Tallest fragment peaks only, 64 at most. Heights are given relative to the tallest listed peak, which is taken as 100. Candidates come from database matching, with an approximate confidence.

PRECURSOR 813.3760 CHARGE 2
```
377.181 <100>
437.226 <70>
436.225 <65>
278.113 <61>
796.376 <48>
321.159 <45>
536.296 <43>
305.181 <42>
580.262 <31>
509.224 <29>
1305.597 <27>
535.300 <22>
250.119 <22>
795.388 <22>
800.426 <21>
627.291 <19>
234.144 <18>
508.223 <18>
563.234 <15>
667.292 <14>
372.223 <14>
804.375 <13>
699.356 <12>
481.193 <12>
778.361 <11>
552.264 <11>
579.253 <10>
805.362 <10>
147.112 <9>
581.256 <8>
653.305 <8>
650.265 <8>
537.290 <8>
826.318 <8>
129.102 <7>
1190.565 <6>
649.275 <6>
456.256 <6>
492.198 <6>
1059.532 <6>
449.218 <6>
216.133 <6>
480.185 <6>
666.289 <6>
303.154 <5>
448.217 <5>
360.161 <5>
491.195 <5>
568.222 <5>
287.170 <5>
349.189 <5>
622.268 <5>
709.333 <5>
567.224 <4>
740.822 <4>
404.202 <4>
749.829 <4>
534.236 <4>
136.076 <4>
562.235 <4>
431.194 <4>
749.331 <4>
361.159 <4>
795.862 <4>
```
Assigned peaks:
129.102  y1-H2O
147.112  y1
321.159  y2
456.256  b4
567.224  y4
653.305  b12++
800.426  b7
804.375  precursor-H2O++
826.318  y7
1059.532  b10
1190.565  b11
1305.597  b12
Top candidate: ALRDKTDAGMMDC[+71.0371]K, weak, 40%

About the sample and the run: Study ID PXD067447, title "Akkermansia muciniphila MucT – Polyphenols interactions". This sample is of Akkermansia muciniphila ATCC BAA-835 origin. Cleavage enzyme: trypsin. MS2 spectra: HCD, acquired on Orbitrap Exploris 480.